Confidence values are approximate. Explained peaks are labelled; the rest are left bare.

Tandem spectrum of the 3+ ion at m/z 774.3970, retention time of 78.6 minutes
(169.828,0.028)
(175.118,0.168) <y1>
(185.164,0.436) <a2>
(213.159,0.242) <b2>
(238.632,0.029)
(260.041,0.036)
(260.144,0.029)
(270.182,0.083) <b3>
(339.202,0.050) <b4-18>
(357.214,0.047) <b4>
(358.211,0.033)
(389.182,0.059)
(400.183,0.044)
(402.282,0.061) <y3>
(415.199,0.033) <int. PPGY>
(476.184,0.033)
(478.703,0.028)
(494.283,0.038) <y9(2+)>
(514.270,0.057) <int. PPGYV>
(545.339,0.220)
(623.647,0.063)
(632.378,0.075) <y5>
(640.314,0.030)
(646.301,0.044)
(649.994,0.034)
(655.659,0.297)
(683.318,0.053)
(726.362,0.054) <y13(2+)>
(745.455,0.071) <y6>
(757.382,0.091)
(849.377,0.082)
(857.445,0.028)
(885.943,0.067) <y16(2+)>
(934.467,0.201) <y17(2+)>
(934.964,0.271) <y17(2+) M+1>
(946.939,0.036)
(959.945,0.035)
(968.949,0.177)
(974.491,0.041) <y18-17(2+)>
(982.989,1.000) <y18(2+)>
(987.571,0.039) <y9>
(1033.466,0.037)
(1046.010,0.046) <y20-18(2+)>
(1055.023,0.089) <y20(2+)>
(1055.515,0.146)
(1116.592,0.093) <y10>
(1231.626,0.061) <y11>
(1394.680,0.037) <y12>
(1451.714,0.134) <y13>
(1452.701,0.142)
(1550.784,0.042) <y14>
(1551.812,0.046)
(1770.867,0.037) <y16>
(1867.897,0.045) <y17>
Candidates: {"LVGSPPGYVGYDEGGQLTEKVR": "near certain, 99%"}
Molecular formula: C103H161N27O34 | Precursor error: -0.3 ppm | Explained intensity: 66% | Cleavages seen: 15 of 21 | Protein: ClpC (BATR1942_19040, A0ABN3ZFB9) | Residues: 586-607 | Organism: Bacillus atrophaeus | Observed mass: 2320.169 Da

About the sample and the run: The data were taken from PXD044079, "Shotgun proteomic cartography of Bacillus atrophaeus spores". Sample source (organism): Bacillus atrophaeus ATCC 9372. Sample conditions: strain: ATCC 9372; material: spores; extract: SDS-PAGE single band, trypsin digest. The sample was digested using trypsin. The measurements were made on Q Exactive HF.